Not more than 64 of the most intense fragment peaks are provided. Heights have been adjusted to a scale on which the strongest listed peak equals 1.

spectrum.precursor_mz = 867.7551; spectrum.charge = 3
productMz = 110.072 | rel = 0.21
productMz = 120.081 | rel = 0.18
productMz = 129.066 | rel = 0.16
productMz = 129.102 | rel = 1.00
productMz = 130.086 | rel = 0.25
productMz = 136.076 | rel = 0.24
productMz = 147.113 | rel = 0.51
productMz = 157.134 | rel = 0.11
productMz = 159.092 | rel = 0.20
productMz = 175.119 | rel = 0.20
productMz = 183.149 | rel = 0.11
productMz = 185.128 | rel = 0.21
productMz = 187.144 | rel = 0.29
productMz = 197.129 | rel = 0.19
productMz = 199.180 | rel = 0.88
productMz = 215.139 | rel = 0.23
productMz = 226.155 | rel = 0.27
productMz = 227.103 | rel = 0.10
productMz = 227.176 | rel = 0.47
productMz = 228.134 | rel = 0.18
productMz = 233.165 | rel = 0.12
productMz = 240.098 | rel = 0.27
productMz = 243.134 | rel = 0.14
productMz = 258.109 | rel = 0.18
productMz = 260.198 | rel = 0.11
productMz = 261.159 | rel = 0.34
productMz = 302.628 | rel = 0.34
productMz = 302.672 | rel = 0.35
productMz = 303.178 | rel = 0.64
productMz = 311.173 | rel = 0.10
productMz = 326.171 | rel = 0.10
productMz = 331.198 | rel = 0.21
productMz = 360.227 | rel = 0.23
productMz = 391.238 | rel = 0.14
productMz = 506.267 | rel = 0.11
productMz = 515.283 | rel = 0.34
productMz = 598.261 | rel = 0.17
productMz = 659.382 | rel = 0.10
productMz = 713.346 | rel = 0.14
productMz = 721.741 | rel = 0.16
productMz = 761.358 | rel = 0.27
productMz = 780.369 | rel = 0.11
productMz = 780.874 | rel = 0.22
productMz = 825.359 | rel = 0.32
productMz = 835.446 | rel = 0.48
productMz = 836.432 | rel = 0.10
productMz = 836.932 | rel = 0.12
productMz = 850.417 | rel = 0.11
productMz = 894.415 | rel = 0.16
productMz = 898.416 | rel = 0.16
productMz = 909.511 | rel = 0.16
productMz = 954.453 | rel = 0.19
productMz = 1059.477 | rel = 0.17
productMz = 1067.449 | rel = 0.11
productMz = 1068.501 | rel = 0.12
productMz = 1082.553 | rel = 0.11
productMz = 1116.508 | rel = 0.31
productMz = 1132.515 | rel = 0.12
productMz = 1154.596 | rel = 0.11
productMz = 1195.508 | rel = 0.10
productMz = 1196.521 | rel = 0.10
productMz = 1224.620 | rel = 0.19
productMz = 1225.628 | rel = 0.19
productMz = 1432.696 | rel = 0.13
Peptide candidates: {"LLEQDNTDLGYDAAKGEYVDMIK": "almost certain, 99%"}
Modified residues: none; Elemental formula: C113H177N27O41S; Precursor error: +4.6 ppm; Cleavages seen: 13 of 22; Source protein: Uncharacterized protein (LOC100833521, I1H9V2); Protein positions: 500-522; Protein's organism: Brachypodium distachyon; Measured neutral mass: 2600.243 Da; Order not fixed by the main ion series: E3-Q4, D5-N6, G10-D12, G16-V19
Fragment assignments: 129.10 (y1-H2O), 130.09 (y1-NH3), 136.08 (imm Y), 147.11 (y1), 199.18 (a2), 227.18 (b2), 258.11 (int. DAA), 260.20 (y2), 391.24 (y3), 506.27 (y4), 713.35 (b6), 780.37 (y14^2+), 836.93 (y15^2+), 894.42 (y16^2+), 954.45 (y8), 1059.48 (y19^2+), 1082.55 (y9), 1224.62 (y11), 1225.63 (y11 M+1)

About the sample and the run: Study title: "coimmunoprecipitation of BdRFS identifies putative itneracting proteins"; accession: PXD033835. Organism: Brachypodium distachyon. Conditions of this sample: material: leaf; health: healthy; extract: co-immunoprecipitation eluate, in-gel trypsin digest. The peptides result from digestion with trypsin. Which instrument and fragmentation? Q Exactive HF and HCD.